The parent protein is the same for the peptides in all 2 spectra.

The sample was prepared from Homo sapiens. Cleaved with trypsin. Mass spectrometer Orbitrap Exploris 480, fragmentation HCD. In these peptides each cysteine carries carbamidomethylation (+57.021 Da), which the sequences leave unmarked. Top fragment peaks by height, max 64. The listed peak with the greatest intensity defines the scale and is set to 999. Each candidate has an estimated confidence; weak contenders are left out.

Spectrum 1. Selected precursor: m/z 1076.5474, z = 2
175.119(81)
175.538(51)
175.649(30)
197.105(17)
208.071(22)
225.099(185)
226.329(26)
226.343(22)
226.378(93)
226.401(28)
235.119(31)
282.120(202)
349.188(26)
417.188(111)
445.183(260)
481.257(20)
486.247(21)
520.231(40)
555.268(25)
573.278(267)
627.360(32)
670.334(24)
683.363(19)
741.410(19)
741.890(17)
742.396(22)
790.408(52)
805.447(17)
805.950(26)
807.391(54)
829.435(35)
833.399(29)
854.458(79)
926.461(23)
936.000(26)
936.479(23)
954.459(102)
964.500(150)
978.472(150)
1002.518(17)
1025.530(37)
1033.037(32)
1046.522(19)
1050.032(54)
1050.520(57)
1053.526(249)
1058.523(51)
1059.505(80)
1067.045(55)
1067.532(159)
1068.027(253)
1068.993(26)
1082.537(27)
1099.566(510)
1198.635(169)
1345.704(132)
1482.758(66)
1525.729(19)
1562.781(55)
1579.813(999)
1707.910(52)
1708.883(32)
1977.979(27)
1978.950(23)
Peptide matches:
1. SHGYKPHFVPNFNGPNAIR	0.99
Annotated peaks:
- y1, 175.119
- a2, 197.105
- b2, 225.099
- int PH, 235.119
- b3, 282.120
- int GYK, 349.188
- a4, 417.188
- b4, 445.183
- int PHFV, 481.257
- int HGYK, 486.247
- b5-H2O, 555.268
- b5, 573.278
- y6, 627.360
- b6, 670.334
- y13++, 741.890
- y13++ isotope, 742.396
- y14++, 790.408
- b7, 807.391
- y15++, 854.458
- a8, 926.461
- b8, 954.459
- y17++, 964.500
- y9, 1002.518
- a9, 1025.530
- y18++, 1033.037
- b9, 1053.526
- parent-H2O++, 1067.532
- parent-NH3++, 1068.027
- y10-NH3, 1082.537
- y10, 1099.566
- y11, 1198.635
- y12, 1345.704
- y13, 1482.758
- b13, 1525.729
- y14-NH3, 1562.781
- y14, 1579.813
- y15, 1707.910
- b18, 1977.979

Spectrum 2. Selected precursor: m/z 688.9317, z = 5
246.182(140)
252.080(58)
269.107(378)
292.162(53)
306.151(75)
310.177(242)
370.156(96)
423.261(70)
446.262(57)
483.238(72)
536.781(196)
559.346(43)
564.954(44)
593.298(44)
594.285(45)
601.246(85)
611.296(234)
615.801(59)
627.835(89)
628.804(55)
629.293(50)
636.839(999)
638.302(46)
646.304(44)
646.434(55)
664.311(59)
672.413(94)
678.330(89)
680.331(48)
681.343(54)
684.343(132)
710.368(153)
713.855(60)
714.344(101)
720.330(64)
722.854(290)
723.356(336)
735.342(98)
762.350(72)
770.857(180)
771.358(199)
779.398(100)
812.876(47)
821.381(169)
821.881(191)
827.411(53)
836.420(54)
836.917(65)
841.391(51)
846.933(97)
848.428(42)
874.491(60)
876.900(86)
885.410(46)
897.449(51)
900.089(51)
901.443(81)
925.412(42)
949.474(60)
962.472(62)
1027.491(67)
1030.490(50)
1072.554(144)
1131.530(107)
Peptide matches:
1. MHTLQVPENHSVALNQTTNGHTESNNYIYK	0.99
Annotated peaks:
- b2, 269.107
- b5++, 306.151
- y2, 310.177
- b3, 370.156
- y3, 423.261
- b4, 483.238
- b10++, 594.285
- b5, 611.296
- b11-NH3++, 629.293
- int PENHSV, 664.311
- b12-H2O++, 678.330
- b6, 710.368
- b13-H2O++, 713.855
- b13-NH3++, 714.344
- y12++, 720.330
- b13++, 722.854
- b13++ isotope, 723.356
- y13-NH3++, 762.350
- y13++, 770.857
- y13++ isotope, 771.358
- b14++, 779.398
- y14++, 821.381
- y14++ isotope, 821.881
- b15-H2O++, 827.411
- b15++, 836.420
- b15++ isotope, 836.917
- y15-NH3++, 876.900
- y15++, 885.410
- y7, 901.443
- y8, 1030.490
- y9, 1131.530

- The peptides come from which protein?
  Protein FAM83B (FAM83B, Q5T0W9).

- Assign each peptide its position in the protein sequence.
  SHGYKPHFVPNFNGPNAIR (355-373), MHTLQVPENHSVALNQTTNGHTESNNYIYK (611-640).

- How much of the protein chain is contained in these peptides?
  Of the 1011 residues in the protein, the peptides cover 49, or 5%.